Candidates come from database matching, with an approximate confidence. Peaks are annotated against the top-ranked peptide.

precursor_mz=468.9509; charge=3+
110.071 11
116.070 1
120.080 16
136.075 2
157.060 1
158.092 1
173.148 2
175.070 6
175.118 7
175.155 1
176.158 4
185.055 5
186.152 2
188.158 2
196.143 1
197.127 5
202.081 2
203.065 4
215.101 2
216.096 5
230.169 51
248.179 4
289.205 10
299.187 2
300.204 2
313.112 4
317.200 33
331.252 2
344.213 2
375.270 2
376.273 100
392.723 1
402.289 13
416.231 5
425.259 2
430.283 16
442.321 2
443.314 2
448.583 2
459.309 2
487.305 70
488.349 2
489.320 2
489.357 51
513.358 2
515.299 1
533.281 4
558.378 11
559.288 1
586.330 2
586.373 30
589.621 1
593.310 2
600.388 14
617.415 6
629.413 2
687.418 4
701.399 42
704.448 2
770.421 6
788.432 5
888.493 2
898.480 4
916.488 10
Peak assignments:
175.070 → internal DS-28
185.055 → internal DS-18
203.065 → internal DS
215.101 → internal VD
216.096 → internal SQ
230.169 → intact tag
289.205 → a1
317.200 → b1
344.213 → y4-17^2+
376.273 → y1
402.289 → a2
430.283 → b2
459.309 → a3
487.305 → b3
489.357 → y2
558.378 → a4
586.373 → b4
600.388 → y3-17
617.415 → y3
687.418 → y4-17
701.399 → b5
704.448 → y4
770.421 → b6-18
788.432 → b6
888.493 → a7
898.480 → b7-18
916.488 → b7
Interpretation: (tmt)-SLGVDSQIK(tmt)
Confidence in the match: near certain, 99%
Competing matches: none found
PTMs: a TMT 6/10/11-plex tag on the N-terminus and a TMT 6/10/11-plex tag on K9
Chemical formula: C56[13C]8H111N13[15N]2O19
Calculated mass: 1403.8390 Da
Precursor error: -5.8 ppm
Matched intensity: 82%
Bond coverage: 8 of 8
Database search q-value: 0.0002
Measured neutral mass: 1403.831 Da
Order not fixed by the main ion series: none

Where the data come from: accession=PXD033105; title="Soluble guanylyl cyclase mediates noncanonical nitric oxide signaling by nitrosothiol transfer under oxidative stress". Species in the dataset: Mus musculus and Rattus norvegicus. Protease: trypsin. The data come from Q Exactive HF.